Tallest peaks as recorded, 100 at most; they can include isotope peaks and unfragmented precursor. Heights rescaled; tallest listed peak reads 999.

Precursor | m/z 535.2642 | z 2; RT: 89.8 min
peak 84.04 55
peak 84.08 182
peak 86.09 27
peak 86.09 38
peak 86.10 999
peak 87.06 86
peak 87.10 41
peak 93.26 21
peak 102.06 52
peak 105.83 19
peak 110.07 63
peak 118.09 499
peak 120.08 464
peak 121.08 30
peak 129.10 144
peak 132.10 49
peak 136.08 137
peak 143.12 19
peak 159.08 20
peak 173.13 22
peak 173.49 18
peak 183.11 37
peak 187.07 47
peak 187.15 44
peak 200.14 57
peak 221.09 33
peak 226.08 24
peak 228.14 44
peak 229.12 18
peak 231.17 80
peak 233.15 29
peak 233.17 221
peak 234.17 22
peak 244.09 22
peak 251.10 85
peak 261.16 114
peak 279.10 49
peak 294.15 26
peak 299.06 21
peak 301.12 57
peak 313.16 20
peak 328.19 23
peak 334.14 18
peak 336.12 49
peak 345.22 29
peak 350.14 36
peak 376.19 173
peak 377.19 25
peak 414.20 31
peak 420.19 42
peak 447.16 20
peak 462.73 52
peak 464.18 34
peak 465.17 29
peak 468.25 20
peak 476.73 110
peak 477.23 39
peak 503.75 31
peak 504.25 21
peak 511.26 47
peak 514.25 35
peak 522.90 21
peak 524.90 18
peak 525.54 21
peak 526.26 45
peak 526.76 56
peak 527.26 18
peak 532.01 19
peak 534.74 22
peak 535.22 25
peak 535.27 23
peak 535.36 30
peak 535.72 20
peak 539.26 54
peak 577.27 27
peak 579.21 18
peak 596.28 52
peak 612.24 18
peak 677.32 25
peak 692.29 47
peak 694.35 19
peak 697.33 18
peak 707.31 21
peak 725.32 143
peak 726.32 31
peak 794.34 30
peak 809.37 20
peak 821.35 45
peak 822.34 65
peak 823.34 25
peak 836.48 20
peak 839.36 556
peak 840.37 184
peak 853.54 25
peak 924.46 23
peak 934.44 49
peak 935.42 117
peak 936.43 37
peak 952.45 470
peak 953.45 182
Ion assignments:
84.04 immonium E-H2O
86.10 immonium L/I
87.06 immonium N
87.10 immonium L/I isotope
102.06 immonium E
118.09 y1
120.08 immonium F
121.08 immonium F isotope
136.08 immonium Y
159.08 int GE-CO
187.07 int GE
200.14 int NL-CO
221.09 int YG
226.08 int EN-H2O
228.14 int NL
229.12 int LD
231.17 y2
233.17 a2
234.17 a2 isotope
244.09 int EN
251.10 int DY-CO
261.16 b2
279.10 int DY
301.12 int GEN
328.19 y3-NH3
336.12 int DYG
345.22 y3
350.14 int YGE
376.19 b3
377.19 b3 isotope
414.20 int GENL
464.18 int YGEN
465.17 int DYGE
511.26 a4
514.25 y5-NH3
526.26 precursor-H2O++
526.76 precursor-NH3++
535.27 precursor++
539.26 b4
596.28 b5
677.32 y6-NH3
694.35 y6
697.33 a6
707.31 b6-H2O
725.32 b6
726.32 b6 isotope
809.37 y7
821.35 b7-H2O
822.34 b7-NH3
823.34 b7-NH3 isotope
839.36 b7
840.37 b7 isotope
924.46 a8
934.44 b8-H2O
935.42 b8-NH3
936.43 b8-NH3 isotope
952.45 b8
953.45 b8 isotope
Candidate sequences:
1. FLDYGENLV 99%
Mods: none
Elemental formula: C50H72N10O16
Calculated mass: 1068.5128 Da
Precursor mass error: +1.0 ppm
Intensity explained: 80%
Bond coverage: 7 of 8
Organism: Homo sapiens
Precursor neutral mass: 1068.514 Da

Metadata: The sample was taken from Homo sapiens. Experimental condition: run type: fraction series; strain: SK-N-MC expressing HLA-A*02:01; material: cells; health: Ewing sarcoma; treatment: interferon gamma; dose: 100 IU/mL; time: 24 h; extract: HLA class I peptides (bb7.2 immunoprecipitation); fraction: 5. No enzymatic digestion preceded the measurement of these peptides. Spectra from Orbitrap Fusion, fragmentation method HCD.